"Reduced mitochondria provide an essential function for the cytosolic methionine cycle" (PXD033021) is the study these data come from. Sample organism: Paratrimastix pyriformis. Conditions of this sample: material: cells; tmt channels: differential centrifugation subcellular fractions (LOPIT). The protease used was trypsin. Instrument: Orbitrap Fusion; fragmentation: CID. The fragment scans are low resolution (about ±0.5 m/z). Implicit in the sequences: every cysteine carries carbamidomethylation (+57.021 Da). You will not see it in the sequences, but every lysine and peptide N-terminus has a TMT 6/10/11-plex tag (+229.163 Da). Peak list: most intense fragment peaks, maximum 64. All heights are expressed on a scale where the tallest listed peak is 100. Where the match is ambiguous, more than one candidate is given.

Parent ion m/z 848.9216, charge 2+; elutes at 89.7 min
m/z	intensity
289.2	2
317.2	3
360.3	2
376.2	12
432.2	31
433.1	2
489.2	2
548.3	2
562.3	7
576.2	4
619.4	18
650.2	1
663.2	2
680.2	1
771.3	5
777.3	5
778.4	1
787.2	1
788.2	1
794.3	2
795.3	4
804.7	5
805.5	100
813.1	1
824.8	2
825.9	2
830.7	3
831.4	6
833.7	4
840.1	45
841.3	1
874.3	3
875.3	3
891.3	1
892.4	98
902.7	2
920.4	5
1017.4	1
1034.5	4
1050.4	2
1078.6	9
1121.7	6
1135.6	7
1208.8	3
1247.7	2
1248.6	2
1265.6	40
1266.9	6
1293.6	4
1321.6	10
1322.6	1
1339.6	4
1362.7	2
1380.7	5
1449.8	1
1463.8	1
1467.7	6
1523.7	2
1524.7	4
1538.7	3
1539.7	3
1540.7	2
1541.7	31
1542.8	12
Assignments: y1+ = 376.2 | y2+ = 562.3 | y3+ = 619.4 | y4+ = 805.5 | y5+ = 920.4 | y6+ = 1034.5 | y9+ = 1265.6 | y10+ = 1380.7 | b1+ = 317.2 | b2+ = 432.2 | b3+ = 489.2 | b4+ = 576.2 | b5+ = 663.2 | b6+ = 777.3 | b7+ = 892.4 | b8+ = 1078.6 | b9+ = 1135.6 | b10+ = 1321.6 | y9-H2O+ = 1247.7 | y10-H2O+ = 1362.7 | b7-H2O+ = 874.3 | a1+ = 289.2 | a10+ = 1293.6 | precursor-H2O++ = 840.1 | b2+ isotope = 433.1 | b6+ isotope = 778.4 | b10+ isotope = 1322.6
Ranked matches:
1. SDGSSNDWGWK | near certain
Elemental formula: C69[13C]8H111N17[15N]2O24; Theoretical neutral mass: 1695.8258 Da; Precursor error: +1.7 ppm; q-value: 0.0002; Taxon: Paratrimastix pyriformis; Measured neutral mass: 1695.829 Da; Order not shown by the fragments: none